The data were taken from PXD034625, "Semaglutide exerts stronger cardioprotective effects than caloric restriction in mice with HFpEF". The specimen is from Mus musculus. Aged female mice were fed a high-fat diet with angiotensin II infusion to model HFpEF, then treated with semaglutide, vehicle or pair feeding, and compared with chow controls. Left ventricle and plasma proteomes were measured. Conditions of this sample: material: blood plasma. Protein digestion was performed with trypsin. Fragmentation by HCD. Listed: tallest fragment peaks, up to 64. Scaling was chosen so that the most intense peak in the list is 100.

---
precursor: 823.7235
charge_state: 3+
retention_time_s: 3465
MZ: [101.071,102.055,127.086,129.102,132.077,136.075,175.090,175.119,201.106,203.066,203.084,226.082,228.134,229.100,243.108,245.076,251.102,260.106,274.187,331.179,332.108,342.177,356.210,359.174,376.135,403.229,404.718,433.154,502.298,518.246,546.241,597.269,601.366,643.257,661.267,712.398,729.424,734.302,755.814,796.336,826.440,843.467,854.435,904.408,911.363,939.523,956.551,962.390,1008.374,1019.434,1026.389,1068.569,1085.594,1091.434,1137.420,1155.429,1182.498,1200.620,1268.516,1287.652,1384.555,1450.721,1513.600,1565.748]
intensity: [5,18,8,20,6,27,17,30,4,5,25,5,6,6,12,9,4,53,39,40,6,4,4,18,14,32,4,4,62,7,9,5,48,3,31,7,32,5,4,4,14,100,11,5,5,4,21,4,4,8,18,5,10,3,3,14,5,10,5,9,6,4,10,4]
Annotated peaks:
843.47  y7
502.30  y4
260.11  b3
601.37  y5
331.18  a4
274.19  y2
403.23  y3
729.42  y6
661.27  internal PMM[Oxidation]GLD
175.12  y1
136.08  imm(Y)
203.08  b2
956.55  y8
359.17  b4
102.06  imm(E)
175.09  a2
376.14  internal PMM[Oxidation]
826.44  y7-17
243.11  internal NQ
1200.62  y10
1513.60  b14
1085.59  y9
245.08  internal DE
1287.65  y11
546.24  internal PMM[Oxidation]GL
1019.43  b10
712.40  y6-17
228.13  internal IN
229.10  internal PM
332.11  internal SDE
1384.56  b13
1182.50  b11
734.30  b7
101.07  imm(Q)
203.07  internal SD
1068.57  y9-17
904.41  b9
433.15  internal PMM[Oxidation]G
342.18  internal NQV
356.21  y6-18^2+
251.10  internal YS
1565.75  y13
1450.72  y12
939.52  y8-17
201.11  internal PM-28
Suggested sequence: AMGVPMM[Oxidation]GLDYSDEINQVVEVR
Assignment confidence: about even
Could also be: AMGVPM[Oxidation]MGLDYSDEINQVVEVR, about even
The site of the modification is ambiguous.
Protein's organism: Mus musculus